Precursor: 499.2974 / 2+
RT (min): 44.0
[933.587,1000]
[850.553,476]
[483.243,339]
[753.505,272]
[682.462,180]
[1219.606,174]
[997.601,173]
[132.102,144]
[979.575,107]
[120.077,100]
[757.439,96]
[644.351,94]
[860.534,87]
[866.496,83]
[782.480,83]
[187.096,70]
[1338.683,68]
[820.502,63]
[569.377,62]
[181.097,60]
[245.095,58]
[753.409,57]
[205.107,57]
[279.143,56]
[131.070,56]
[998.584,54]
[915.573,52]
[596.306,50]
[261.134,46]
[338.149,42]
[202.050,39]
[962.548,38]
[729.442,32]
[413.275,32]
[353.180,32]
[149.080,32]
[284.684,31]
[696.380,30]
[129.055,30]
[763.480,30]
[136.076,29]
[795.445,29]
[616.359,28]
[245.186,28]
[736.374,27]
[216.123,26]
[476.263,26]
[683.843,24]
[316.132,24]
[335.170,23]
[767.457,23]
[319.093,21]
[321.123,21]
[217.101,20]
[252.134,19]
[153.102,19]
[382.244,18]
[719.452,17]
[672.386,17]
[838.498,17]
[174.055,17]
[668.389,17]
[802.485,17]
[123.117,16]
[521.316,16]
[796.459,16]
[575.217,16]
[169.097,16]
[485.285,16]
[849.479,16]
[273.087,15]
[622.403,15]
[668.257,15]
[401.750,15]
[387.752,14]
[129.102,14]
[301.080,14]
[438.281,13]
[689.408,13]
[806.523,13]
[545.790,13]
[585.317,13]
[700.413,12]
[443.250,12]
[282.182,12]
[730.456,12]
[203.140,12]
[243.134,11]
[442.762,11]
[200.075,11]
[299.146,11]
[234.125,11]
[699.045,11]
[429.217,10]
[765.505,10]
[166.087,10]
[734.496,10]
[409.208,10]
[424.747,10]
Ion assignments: 132.10 = y1 +L, 245.19 = y2 +L, 413.28 = y4 +PA, 569.38 = y5 +R, 682.46 = y6 +L, 753.51 = y7 +A, 850.55 = y8 +P, 245.10 = b2 +M[Oxidation]P, 316.13 = b3 +A, 429.22 = b4 +L, 585.32 = b5 +R, 753.41 = b7 +PA, 866.50 = b8 +L, 181.10 = b2-CH4SO, 252.13 = b3-CH4SO, 521.32 = b5-CH4SO, 689.41 = b7-CH4SO, 736.37 = b7-NH3, 424.75 = b8-H2O(2+), 217.10 = a2, 838.50 = a8, 282.18 = int. PAL, 438.28 = int. PALR
Call: M[Oxidation]PALRPALL
How sure: almost certain
Precursor mass error: +1.2 ppm
Backbone bonds with an ion: 7 of 8
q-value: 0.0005
Order taken from the database: P6-A7

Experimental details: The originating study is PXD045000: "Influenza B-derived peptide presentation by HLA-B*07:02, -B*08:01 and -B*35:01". The sample under study is from Homo sapiens. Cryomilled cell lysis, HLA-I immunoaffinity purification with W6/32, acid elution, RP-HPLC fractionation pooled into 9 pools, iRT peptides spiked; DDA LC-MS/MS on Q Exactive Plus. Sample details: strain: C1R.B*07:02; material: B-lymphoblastoid cells; genotype: transfected with HLA-B*07:02; treatment: uninfected; extract: HLA class I peptides immunopurified with W6/32 antibody; fraction: pool 5. Measurement was carried out with no protease digestion.